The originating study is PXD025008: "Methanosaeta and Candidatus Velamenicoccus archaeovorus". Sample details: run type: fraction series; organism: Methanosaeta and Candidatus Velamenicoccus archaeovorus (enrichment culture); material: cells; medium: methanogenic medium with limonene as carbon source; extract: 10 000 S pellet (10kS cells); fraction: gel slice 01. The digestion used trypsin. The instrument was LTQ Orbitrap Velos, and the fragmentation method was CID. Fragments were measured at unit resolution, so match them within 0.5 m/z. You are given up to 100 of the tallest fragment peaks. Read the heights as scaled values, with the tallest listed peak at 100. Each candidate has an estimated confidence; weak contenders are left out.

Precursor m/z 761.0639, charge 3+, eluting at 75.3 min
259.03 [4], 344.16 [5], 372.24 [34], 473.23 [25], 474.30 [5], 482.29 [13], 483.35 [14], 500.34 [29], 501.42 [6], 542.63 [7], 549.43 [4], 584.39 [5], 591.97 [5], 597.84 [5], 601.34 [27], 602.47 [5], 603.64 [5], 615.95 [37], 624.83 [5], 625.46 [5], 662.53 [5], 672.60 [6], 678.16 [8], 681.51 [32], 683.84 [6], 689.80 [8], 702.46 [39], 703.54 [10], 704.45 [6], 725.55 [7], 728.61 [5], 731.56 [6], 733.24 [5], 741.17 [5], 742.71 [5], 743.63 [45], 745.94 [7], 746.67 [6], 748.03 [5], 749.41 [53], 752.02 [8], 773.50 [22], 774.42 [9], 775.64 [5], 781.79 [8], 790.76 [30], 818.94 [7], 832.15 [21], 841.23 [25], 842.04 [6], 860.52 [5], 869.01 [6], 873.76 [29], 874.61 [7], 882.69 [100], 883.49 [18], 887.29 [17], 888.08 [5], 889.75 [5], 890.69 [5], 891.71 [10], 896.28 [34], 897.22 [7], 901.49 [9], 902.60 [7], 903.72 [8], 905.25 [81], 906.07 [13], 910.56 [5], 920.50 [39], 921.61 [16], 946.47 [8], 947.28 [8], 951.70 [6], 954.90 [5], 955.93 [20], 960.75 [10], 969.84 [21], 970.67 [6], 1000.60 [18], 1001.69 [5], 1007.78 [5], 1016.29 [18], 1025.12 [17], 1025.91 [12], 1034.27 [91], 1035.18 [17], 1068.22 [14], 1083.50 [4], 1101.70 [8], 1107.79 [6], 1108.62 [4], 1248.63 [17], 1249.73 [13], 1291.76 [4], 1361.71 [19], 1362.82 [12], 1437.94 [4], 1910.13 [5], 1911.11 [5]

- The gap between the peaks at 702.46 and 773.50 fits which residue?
  Peak-to-peak difference 71.04; matches alanine (A), residue mass 71.04.

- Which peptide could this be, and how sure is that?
  TLEEPPSFVTFIFATTQPQK
ID confidence: 99%

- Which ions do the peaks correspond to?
  344.16 b3
372.24 y3
473.23 b4
474.30 b4 iso1
482.29 y4-H2O
483.35 y4-NH3
500.34 y4
501.42 y4 iso1
584.39 y5-NH3
601.34 y5
602.47 y5 iso1
615.95 b11-H2O²⁺
624.83 b11²⁺
681.51 b12²⁺
702.46 y6
703.54 y6 iso1
745.94 b13-H2O²⁺
773.50 y7
774.42 y7 iso1
790.76 b14²⁺
832.15 b15-H2O²⁺
841.23 b15²⁺
882.69 b16-H2O²⁺
891.71 b16²⁺
901.49 b8
905.25 y16²⁺
920.50 y8
921.61 y8 iso1
946.47 b17-H2O²⁺
955.93 b17²⁺
960.75 y17-H2O²⁺
969.84 y17²⁺
1000.60 b9
1001.69 b9 iso1
1025.12 y18-H2O²⁺
1034.27 y18²⁺
1068.22 b19²⁺
1101.70 b10
1248.63 b11
1249.73 b11 iso1
1361.71 b12
1362.82 b12 iso1

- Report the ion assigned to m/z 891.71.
  m/z 891.71 is assigned as b16²⁺, that is, the first 16 residues (TLEEPPSFVTFIFATT), charge 2+.

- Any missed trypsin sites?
  None were missed.

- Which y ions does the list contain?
  y3, y4, y5, y6, y7, y8, y16, y17 and y18.